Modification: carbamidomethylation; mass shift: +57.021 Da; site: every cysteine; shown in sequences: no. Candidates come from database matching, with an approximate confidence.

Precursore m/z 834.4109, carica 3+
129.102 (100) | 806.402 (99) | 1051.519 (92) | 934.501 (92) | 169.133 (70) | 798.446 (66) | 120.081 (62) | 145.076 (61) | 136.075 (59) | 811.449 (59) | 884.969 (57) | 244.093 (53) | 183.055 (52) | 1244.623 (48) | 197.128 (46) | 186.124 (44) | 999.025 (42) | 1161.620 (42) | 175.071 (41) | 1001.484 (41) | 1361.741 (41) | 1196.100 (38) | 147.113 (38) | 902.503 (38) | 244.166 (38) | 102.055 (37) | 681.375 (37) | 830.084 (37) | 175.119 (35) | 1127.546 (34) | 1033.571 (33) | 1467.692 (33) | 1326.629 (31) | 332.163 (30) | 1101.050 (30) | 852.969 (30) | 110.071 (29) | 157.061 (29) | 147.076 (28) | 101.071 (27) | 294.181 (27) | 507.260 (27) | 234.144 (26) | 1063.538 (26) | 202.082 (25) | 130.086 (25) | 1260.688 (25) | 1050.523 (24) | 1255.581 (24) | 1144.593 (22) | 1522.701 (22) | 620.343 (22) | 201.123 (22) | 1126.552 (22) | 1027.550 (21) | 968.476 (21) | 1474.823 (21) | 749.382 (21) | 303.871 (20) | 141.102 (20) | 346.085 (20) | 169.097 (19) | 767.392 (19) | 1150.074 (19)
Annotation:
* 101.071 = Q immonium
* 102.055 = E immonium
* 120.081 = F immonium
* 129.102 = y1-18
* 130.086 = y1-17
* 147.076 = a2
* 147.113 = y1
* 157.061 = b2-18
* 175.071 = b2
* 244.093 = b3-18
* 294.181 = y2
* 507.260 = int(VM[+15.9949]FL)
* 681.375 = y12(2+)
* 749.382 = y6
* 806.402 = y7
* 811.449 = y14(2+)
* 852.969 = y15-64(2+)
* 884.969 = y15(2+)
* 934.501 = y8
* 999.025 = y17(2+)
* 1033.571 = y9
* 1063.538 = y18(2+)
* 1144.593 = y10-17
* 1161.620 = y10
* 1260.688 = y11
* 1361.741 = y12
* 1474.823 = y13
Top candidate: SSSNEEVM[+15.9949]FLTVQVKGPTQEFK, very strong, 99%
Mods: oxidation on M8; Chemical formula: C109H173N27O38S; Explained intensity: 47%; Cleavages seen: 15 of 21; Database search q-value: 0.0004; Organism: Homo sapiens; Observed mass: 2500.211 Da

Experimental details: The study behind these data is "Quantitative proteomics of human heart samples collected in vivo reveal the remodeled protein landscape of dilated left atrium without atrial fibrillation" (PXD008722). The biological source of the sample is Homo sapiens. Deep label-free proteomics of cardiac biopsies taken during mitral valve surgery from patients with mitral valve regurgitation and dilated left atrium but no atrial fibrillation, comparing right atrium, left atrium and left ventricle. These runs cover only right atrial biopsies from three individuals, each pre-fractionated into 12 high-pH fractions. Sample conditions: material: right atrium biopsy; clinical group: mitral valve regurgitation; fraction: 9. The sample was digested using trypsin. Instrument used: Q Exactive. Fragmentation used: HCD.